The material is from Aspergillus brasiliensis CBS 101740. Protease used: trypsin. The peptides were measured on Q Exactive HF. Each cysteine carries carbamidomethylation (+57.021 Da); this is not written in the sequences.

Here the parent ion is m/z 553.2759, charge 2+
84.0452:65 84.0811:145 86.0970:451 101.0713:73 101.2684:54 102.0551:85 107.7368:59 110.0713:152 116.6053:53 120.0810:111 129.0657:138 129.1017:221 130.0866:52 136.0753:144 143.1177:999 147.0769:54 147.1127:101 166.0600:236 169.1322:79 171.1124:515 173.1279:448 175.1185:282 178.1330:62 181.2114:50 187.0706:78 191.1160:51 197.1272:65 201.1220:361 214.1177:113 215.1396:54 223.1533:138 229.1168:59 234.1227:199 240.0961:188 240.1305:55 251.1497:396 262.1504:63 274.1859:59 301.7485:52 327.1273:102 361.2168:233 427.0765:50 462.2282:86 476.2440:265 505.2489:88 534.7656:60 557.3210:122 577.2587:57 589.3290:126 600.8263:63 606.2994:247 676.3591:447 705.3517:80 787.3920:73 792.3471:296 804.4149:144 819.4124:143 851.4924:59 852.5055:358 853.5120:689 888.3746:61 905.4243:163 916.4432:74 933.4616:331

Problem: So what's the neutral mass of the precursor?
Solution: The neutral mass is 1104.537 Da, from (m/z − 1.00728) × 2.

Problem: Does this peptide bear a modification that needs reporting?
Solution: No, none.

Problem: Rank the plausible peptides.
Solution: SLLSQDAESR [firm, 98%]

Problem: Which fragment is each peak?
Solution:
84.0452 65 imm E-H2O
84.0811 145 n/a
86.0970 451 imm L/I
101.0713 73 imm Q
101.2684 54 n/a
102.0551 85 imm E
107.7368 59 n/a
110.0713 152 n/a
116.6053 53 n/a
120.0810 111 n/a
129.0657 138 n/a
129.1017 221 n/a
130.0866 52 n/a
136.0753 144 n/a
143.1177 999 n/a
147.0769 54 n/a
147.1127 101 n/a
166.0600 236 n/a
169.1322 79 n/a
171.1124 515 n/a
173.1279 448 a2
175.1185 282 y1
178.1330 62 n/a
181.2114 50 n/a
187.0706 78 n/a
191.1160 51 n/a
197.1272 65 n/a
201.1220 361 b2
214.1177 113 n/a
215.1396 54 n/a
223.1533 138 n/a
229.1168 59 n/a
234.1227 199 n/a
240.0961 188 n/a
240.1305 55 n/a
251.1497 396 n/a
262.1504 63 y2
274.1859 59 n/a
301.7485 52 n/a
327.1273 102 n/a
361.2168 233 n/a
427.0765 50 n/a
462.2282 86 y4
476.2440 265 n/a
505.2489 88 n/a
534.7656 60 n/a
557.3210 122 n/a
577.2587 57 y5
589.3290 126 n/a
600.8263 63 n/a
606.2994 247 n/a
676.3591 447 n/a
705.3517 80 n/a
787.3920 73 n/a
792.3471 296 y7
804.4149 144 n/a
819.4124 143 n/a
851.4924 59 n/a
852.5055 358 n/a
853.5120 689 n/a
888.3746 61 n/a
905.4243 163 y8
916.4432 74 n/a
933.4616 331 n/a

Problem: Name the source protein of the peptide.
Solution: Actin cytoskeleton-regulatory complex protein PAN1 (ASPBRDRAFT_59463, A0A1L9U4R9), residues 559 to 568.